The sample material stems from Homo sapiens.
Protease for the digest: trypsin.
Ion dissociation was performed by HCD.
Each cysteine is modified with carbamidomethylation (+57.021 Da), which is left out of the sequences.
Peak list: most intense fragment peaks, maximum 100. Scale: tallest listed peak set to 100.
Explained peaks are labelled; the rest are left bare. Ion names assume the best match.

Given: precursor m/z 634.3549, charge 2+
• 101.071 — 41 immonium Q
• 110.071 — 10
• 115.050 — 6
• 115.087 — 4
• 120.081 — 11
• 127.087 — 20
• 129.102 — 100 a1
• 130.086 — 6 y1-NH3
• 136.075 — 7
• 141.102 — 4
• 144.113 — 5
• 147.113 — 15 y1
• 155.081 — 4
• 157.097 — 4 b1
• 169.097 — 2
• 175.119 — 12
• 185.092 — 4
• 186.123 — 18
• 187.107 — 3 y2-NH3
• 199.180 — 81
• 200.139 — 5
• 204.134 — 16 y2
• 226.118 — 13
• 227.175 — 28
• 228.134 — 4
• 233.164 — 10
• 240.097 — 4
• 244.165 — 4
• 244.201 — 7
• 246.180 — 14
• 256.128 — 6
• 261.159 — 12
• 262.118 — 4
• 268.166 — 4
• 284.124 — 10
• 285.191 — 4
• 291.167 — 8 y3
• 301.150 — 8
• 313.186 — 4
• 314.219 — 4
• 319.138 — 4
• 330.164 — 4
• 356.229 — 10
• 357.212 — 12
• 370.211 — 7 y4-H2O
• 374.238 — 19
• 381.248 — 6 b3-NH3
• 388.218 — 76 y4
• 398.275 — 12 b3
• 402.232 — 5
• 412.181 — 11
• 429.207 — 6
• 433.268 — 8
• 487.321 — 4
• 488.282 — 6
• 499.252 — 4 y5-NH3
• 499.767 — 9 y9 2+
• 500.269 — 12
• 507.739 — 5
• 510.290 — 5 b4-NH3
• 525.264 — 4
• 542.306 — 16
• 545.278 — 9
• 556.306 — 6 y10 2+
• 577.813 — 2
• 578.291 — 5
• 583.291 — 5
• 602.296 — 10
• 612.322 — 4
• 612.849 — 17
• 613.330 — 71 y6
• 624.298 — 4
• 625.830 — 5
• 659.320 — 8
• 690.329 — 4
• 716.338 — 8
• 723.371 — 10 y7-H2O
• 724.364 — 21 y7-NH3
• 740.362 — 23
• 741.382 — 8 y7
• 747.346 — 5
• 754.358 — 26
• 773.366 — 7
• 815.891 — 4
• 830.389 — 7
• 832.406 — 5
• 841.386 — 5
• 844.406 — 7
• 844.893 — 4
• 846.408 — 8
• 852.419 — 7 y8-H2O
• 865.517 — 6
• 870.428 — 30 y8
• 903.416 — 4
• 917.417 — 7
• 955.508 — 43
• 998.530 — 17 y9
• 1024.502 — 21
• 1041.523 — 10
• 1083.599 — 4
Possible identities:
- [Carbamyl]-IIKEQPQPSGK | very high
Modified residues: carbamylation on the N-terminus
Formula: C55H94N16O18
Calculated mass: 1266.6932 Da
Precursor error: +1.6 ppm
Order taken from the database: P6-Q7
Apparently also in the isolation window: GKKPDIDITGPK/2 at m/z 634.86, with 186.123 [b2], 244.165 [y2], 314.219 [b3], 402.232 [y4], 955.508 [y9], 1083.599 [y10]